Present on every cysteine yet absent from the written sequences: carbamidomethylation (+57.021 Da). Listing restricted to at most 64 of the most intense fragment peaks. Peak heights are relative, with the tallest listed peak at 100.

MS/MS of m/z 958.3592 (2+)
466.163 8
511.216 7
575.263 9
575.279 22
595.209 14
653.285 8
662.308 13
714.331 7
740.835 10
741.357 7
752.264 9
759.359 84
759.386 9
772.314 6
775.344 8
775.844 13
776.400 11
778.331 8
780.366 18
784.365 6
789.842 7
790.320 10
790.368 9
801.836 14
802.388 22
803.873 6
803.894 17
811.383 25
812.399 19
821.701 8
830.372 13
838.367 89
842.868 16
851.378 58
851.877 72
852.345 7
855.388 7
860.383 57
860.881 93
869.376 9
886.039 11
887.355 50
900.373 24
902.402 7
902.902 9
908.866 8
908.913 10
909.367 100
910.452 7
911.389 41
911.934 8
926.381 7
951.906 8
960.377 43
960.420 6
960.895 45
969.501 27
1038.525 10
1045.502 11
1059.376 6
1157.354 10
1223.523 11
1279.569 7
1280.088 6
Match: T[+79.9663]SS[+79.9663]KESS[+79.9663]PIPSPTSDR - 0.40; or TS[+79.9663]S[+79.9663]KESS[+79.9663]PIPSPTSDR - 0.25; or TS[+79.9663]S[+79.9663]KES[+79.9663]SPIPSPTSDR - 0.10; or T[+79.9663]SS[+79.9663]KES[+79.9663]SPIPSPTSDR - 0.10
From protein: Spectrin beta chain, non-erythrocytic 1 (SPTBN1, Q01082)
Residues: 2159-2174
Annotated peaks, taking the likeliest candidate: 466.163 b4-H3PO4 | 575.279 y5 | 595.209 b5-H3PO4 | 662.308 y6 | 740.835 y13²⁺ | 741.357 y7-H2O | 759.359 y7 | 775.344 y14-H3PO4²⁺ | 775.844 y14-H3PO4²⁺ isotope | 909.367 precursor-H3PO4²⁺ | 969.501 y9 | 1038.525 y10-H3PO4 | 1059.376 b9-H3PO4 | 1157.354 b9 | 1223.523 y11

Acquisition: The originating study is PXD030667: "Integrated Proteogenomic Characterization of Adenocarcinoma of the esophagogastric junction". This one is from Homo sapiens. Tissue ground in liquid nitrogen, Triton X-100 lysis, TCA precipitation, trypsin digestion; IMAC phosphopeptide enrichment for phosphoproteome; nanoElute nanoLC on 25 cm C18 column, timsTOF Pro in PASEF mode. The sample was digested using trypsin.